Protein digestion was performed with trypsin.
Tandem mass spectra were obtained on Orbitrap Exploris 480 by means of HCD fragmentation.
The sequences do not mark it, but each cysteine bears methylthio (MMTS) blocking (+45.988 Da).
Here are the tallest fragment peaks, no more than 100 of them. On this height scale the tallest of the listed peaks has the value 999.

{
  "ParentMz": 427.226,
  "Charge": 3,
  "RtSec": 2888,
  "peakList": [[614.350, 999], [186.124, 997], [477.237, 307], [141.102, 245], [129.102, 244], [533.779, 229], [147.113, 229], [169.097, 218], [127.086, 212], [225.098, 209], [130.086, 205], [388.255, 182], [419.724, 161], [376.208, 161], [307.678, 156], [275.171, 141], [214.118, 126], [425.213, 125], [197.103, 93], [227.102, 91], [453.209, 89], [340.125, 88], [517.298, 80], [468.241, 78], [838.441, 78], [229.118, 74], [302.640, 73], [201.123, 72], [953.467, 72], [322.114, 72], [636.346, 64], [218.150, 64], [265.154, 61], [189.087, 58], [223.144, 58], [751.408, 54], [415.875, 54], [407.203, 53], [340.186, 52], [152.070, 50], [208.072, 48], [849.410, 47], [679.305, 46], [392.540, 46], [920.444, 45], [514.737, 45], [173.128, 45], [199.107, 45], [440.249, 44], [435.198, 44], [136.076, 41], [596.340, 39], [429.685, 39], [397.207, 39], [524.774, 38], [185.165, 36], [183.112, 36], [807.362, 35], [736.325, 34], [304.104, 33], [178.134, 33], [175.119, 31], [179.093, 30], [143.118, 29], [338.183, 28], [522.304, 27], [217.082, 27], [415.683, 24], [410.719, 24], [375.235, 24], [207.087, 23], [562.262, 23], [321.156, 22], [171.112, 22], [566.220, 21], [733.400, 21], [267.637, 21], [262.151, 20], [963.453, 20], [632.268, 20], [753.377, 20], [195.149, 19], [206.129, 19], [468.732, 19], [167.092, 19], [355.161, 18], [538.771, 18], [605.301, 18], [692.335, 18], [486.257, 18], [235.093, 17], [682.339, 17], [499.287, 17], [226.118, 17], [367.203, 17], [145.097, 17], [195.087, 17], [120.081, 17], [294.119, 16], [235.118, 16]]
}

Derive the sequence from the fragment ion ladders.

The neutral mass is 1278.656 Da for the 3+ precursor at m/z 427.226.

y series, reading in from the C-terminus, initial value water plus a proton (19.018):
y1 147.113: +128.095 = K
y2 218.150: +71.037 = A
y3 275.171: +57.021 = G
y4 388.255: +113.084 = L/I
y5 517.298: +129.043 = E
y6 614.350: +97.052 = P
y7 751.408: +137.058 = H
y8 838.441: +87.033 = S
y9 953.467: +115.026 = D
Remainder from the last y ion to MH+: 326.20 = a stretch of undetermined residues

Result: {326.20}DSHPELGAK, incomplete where a mass is shown. I and L are not distinguished.

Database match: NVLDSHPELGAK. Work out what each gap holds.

326.20: NVL, 326.195 by calculation
Whole peptide: calculated 1278.657 Da, measured 1278.656.

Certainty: 99%
Identified fragments:
ion	m/z
y6+	614.350
a2+	186.124
y9++	477.237
y1-H2O+	129.102
y10++	533.779
y1+	147.113
internal SH	225.098
y1-NH3+	130.086
y4+	388.255
y8++	419.724
y7++	376.208
y6++	307.678
y3+	275.171
b2+	214.118
internal SH-CO	197.103
internal PE	227.102
internal LDSH	453.209
internal DSH	340.125
y5+	517.298
y8+	838.441
internal LD	229.118
y2-NH3+	201.123
y9+	953.467
internal DSH-H2O	322.114
y2+	218.150
y7+	751.408
internal PEL	340.186
internal PE-CO	199.107
y6-H2O+	596.340
internal PELG	397.207
y10-H2O++	524.774
internal LG-CO	143.118
y8-H2O++	410.719
internal SH-H2O	207.087
internal LG	171.112
y7-H2O+	733.400
y5-H2O+	499.287
y7-H2O++	367.203
internal HP	235.118